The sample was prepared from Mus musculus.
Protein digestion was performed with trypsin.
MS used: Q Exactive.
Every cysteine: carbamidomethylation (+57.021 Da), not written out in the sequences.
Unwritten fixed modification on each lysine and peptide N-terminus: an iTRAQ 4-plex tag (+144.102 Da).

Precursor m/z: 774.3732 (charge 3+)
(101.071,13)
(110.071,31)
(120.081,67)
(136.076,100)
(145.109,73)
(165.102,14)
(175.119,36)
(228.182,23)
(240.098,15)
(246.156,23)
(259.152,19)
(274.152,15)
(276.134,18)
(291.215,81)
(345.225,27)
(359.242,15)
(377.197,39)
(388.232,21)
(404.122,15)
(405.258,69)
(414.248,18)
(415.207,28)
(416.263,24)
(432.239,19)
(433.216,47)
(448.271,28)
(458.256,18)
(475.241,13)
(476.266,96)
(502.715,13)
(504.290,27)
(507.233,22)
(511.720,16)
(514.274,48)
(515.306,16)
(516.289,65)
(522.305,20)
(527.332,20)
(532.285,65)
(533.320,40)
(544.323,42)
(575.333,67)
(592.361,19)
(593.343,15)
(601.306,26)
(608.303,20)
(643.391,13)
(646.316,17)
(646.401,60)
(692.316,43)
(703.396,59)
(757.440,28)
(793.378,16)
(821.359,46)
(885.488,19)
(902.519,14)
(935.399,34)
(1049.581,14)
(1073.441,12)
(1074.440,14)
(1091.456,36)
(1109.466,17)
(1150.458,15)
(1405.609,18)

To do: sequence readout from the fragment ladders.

Precursor m/z 774.3732 at 3+ works out to 2320.098 Da neutral mass.

y series read C-terminus first; origin at water plus a proton (19.018):
y1 291.215: +272.197 = K(+144.10)
y2 405.258: +114.043 = N
y3 533.320: +128.062 = Q
y4 646.401: +113.081 = L/I
y6 902.519: +256.118 = tentatively Q + Q
y7 1049.581: +147.062 = F
Gap between the last y ion and the whole peptide (MH+): 1271.52 = an unassigned stretch

The b series is read from the N-terminus and starts from a proton (1.007):
b1 259.152: +258.145 = N with the terminal +144.10
b3 433.216: +174.064 = tentatively S + S
b4 532.285: +99.069 = V
b5 692.316: +160.031 = C(+57.02)
b6 821.359: +129.043 = E
b7 935.399: +114.040 = N
b9 1109.466: +174.067 = tentatively S + S

Across the two ladders, b 1109.466 to the complement of y 1049.581: 163.07 = Y

Sequence with mass gaps: N[174.064]VCEN[174.067]YF[256.118]LQNK. L = Leu or Ile.

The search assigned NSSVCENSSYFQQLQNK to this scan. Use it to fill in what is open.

Gap 174.064 -> SS (174.064)
Gap 174.067 -> SS (174.064)
Gap 256.118 -> QQ (256.117)
The whole peptide comes to 2320.100 Da, against 2320.098 measured.

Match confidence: confident, 99%
Marked peaks: 101.07 (immonium Q), 120.08 (immonium F), 136.08 (immonium Y), 145.11 (tag ion), 259.15 (b1+), 276.13 (internal FQ), 291.22 (y1+), 388.23 (y2-NH3+), 404.12 (internal CEN), 405.26 (y2+), 415.21 (b3-H2O+), 433.22 (b3+), 504.29 (a4+), 514.27 (b4-H2O+), 515.31 (y3-H2O+), 516.29 (y3-NH3+), 532.29 (b4+), 533.32 (y3+), 646.40 (y4+), 692.32 (b5+), 757.44 (y5-NH3+), 821.36 (b6+), 885.49 (y6-NH3+), 902.52 (y6+), 935.40 (b7+), 1049.58 (y7+), 1091.46 (b9-H2O+), 1109.47 (b9+)